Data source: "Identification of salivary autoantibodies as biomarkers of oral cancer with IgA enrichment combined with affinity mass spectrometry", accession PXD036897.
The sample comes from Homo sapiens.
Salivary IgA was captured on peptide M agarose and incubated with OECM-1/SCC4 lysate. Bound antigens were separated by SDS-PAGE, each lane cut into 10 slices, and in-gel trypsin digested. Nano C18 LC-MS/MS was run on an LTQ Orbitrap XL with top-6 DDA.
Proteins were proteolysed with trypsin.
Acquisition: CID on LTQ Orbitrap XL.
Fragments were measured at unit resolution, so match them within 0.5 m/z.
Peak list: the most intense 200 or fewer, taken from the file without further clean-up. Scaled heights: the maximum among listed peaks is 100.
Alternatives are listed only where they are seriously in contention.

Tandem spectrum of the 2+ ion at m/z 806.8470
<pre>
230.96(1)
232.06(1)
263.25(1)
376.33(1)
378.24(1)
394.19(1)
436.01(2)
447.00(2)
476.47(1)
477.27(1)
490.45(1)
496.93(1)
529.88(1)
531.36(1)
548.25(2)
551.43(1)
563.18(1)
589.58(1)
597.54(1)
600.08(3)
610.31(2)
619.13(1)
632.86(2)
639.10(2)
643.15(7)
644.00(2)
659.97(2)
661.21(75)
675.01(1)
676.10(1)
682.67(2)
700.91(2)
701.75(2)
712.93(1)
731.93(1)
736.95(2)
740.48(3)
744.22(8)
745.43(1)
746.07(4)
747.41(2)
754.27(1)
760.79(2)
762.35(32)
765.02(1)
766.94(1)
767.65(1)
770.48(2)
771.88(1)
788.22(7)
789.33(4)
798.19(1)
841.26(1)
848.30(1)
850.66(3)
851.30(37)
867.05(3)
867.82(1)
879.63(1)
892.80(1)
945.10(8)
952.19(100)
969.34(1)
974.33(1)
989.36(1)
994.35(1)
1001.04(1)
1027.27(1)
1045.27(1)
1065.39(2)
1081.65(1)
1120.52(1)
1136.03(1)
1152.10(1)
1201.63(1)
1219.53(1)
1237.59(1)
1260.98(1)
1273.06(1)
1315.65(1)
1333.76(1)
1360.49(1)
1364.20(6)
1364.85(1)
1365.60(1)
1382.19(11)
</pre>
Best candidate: M(ox)VETALTPDAC(pam)YPD
P(correct): 75%
Competing matches: -
Annotated peaks: {"851.30": "y7", "952.19": "y8", "1065.39": "y9", "548.25": "b5", "661.21": "b6", "762.35": "b7", "1382.19": "b12", "643.15": "b6-18", "744.22": "b7-18", "644.00": "b6-18 iso1"}